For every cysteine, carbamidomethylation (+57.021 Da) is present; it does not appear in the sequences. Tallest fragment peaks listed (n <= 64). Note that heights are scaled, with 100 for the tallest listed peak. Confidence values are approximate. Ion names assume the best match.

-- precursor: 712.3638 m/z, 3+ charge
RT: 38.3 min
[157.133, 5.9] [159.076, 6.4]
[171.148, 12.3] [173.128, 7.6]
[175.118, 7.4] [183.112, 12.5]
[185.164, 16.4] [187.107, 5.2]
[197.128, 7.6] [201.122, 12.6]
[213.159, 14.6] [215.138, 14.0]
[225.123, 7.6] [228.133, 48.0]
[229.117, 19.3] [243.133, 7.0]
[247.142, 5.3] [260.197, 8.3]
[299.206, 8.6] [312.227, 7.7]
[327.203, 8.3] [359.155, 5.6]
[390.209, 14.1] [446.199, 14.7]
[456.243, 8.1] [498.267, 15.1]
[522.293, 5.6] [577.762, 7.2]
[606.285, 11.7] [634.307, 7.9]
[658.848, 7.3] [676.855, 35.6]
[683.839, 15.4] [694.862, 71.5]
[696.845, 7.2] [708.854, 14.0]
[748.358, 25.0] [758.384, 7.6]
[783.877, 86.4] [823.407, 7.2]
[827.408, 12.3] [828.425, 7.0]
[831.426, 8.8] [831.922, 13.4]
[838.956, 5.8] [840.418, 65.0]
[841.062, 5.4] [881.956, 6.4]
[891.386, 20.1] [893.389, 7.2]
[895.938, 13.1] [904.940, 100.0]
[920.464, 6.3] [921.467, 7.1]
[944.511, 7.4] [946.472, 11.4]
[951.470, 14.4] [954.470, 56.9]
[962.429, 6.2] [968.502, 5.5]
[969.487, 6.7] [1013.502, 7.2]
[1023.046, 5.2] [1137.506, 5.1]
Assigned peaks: 175.118 [y1] | 390.209 [y3] | 606.285 [y5] | 577.762 [y9^2] | 634.307 [y10^2] | 683.839 [y11^2] | 748.358 [y12^2] | 783.877 [y13^2] | 840.418 [y14^2] | 904.940 [y15^2] | 954.470 [y16^2] | 228.133 [b3] | 327.203 [b4] | 456.243 [b5] | 895.938 [y15-H2O^2] | 299.206 [a4] | 185.164 [int(VI-CO)] | 201.122 [int(VE-CO)] | 213.159 [int(VI)] | 215.138 [int(EI-CO)] | 225.123 [int(EI-H2O)] | 229.117 [int(VE)] | 243.133 [int(EI)]
Peptide call: AGVVEIAEVIYNRDTDQSR (0.99)
Theoretical neutral mass: 2134.0655 Da
Precursor error: +1.9 ppm
Explained intensity: 57%
Termini: one end was not made by the enzyme
Order taken from the database: A1-V3, Y11-D14, T15-D16, Q17-S18

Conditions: Sampled organism(s): Nicotiana benthamiana. Sample conditions: material: leaf. Digested with trypsin. Instrument = Q Exactive; fragmentation = HCD.